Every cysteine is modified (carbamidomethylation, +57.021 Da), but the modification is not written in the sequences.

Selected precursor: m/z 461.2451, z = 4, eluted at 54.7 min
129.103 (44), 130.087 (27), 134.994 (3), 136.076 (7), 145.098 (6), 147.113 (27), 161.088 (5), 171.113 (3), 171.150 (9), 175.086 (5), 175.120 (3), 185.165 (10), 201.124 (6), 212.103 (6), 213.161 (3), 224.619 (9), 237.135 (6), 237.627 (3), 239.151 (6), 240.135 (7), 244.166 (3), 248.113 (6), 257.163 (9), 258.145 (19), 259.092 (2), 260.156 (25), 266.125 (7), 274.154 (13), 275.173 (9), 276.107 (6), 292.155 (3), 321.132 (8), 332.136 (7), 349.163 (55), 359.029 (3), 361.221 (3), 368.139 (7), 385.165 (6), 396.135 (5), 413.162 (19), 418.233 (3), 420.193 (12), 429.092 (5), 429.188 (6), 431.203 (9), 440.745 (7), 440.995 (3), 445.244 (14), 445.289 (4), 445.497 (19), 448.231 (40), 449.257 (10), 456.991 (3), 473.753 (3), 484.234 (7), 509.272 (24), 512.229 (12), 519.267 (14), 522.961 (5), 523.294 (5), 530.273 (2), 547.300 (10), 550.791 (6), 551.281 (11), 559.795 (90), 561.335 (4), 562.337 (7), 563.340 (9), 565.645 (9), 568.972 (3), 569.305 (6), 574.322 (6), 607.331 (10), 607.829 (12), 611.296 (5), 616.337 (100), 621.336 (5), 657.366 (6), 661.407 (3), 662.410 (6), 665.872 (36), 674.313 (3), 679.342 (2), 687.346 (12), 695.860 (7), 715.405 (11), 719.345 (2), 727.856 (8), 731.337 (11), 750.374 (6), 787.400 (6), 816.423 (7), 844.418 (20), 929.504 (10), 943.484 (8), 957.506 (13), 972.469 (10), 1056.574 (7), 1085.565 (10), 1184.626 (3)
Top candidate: M[+15.9949]GAHVVLTARSEEGLQK
Match confidence: 99%
Modifications: oxidation on M1 | Monoisotopic mass: 1840.9465 Da | Matched intensity: 63% | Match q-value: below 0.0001 | Species: Mus musculus | Stretches of unproven order: G2-A3, R10-E12, E13-G14
Ion assignments:
y1-H2O 129.103
y1-NH3 130.087
y1 147.113
internal GL 171.113
internal VL-CO 185.165
b3-CH4SO 212.103
internal VL 213.161
internal HV 237.135
y2-H2O 257.163
y2-NH3 258.145
internal EE 259.092
internal GAH 266.125
y2 275.173
b4-CH4SO 349.163
a4 385.165
b4 413.162
p-CH4SO++++ 445.244
p-CH4SO++++ isotope 445.497
b5-CH4SO 448.231
p-NH3++++ 456.991
y8++ 473.753
a5 484.234
y9++ 509.272
b5 512.229
y14+++ 522.961
y14+++ isotope 523.294
b6-CH4SO 547.300
y10-H2O++ 550.791
y10-NH3++ 551.281
y10++ 559.795
y16+++ 565.645
y5 574.322
y11-H2O++ 607.331
y11-NH3++ 607.829
b6 611.296
y11++ 616.337
y12++ 665.872
y13++ 715.405
b14-NH3++ 719.345
b14++ 727.856

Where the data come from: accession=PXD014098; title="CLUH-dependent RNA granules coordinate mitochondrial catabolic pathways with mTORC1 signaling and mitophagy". The material is from Mus musculus. Proteins extracted in 4% SDS, acetone precipitated, reduced/alkylated, LysC/trypsin digested, SDB-RPS StageTip desalted; Easy nLC 1000 with 50 cm C18 column, 240 min gradient, Q Exactive Plus DDA top10 HCD; MaxQuant LFQ. The sample: material: primary hepatocytes; genotype: liver-specific Cluh knockout. Proteins were proteolysed with trypsin. MS/MS fragmentation: HCD.